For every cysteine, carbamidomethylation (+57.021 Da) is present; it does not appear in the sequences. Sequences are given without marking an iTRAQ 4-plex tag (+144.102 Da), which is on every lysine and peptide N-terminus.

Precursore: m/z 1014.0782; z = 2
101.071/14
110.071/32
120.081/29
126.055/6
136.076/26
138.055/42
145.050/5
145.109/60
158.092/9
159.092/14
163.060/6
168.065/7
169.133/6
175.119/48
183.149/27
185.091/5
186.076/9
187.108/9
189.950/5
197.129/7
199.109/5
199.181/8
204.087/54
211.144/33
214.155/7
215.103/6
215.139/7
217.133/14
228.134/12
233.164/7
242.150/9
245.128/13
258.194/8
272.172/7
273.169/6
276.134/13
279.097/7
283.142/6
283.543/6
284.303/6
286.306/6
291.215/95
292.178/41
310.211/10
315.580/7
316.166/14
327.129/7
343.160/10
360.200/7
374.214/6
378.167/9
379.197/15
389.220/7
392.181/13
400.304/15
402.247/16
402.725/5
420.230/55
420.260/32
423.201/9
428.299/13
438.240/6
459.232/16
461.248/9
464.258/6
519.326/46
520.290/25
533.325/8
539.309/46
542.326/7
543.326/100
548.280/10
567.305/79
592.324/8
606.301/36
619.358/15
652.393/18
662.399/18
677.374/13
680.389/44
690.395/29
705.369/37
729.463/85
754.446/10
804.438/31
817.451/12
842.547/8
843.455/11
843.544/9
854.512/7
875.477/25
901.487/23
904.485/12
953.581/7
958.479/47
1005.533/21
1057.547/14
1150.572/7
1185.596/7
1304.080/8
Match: FQFLYDVQLPIVEK
Probability correct: 99%
Also possible: n/a
Molecular formula: C93[13C]6H151N19[15N]2O24
Calculated mass: 2026.1383 Da
Share of listed intensity explained: 40%
Backbone bonds with an ion: 11 of 13
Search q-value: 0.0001
Protein match: Monofunctional C1-tetrahydrofolate synthase, mitochondrial (Mthfd1l, Q3V3R1)
Taxon: Mus musculus
Precursor neutral mass: 2026.142 Da
Fragment assignments:
| m/z | ion |
|---|---|
| 291.215 | y1 |
| 729.463 | y5 |
| 567.305 | b3 |
| 145.109 | cleaved tag |
| 958.479 | b6 |
| 539.309 | a3 |
| 519.326 | y3 |
| 680.389 | b4 |
| 292.178 | b1 |
| 420.260 | y2 |
| 120.081 | F immonium |
| 136.076 | Y immonium |
| 652.393 | a4 |
| 402.247 | y2-H2O |
| 101.071 | Q immonium |
| 1057.547 | b7 |
| 392.181 | internal LYD |
| 843.455 | b5 |
| 343.160 | internal DVQ |
| 310.211 | internal PIV |
| 378.167 | internal YDV |
| 842.547 | y6 |
| 389.220 | internal QFL |
| 1185.596 | b8 |
| 953.581 | y7-NH3 |

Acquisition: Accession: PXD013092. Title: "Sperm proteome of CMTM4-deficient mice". The specimen is from Mus musculus. The enzyme used for digestion was trypsin. Acquisition was done on Q Exactive.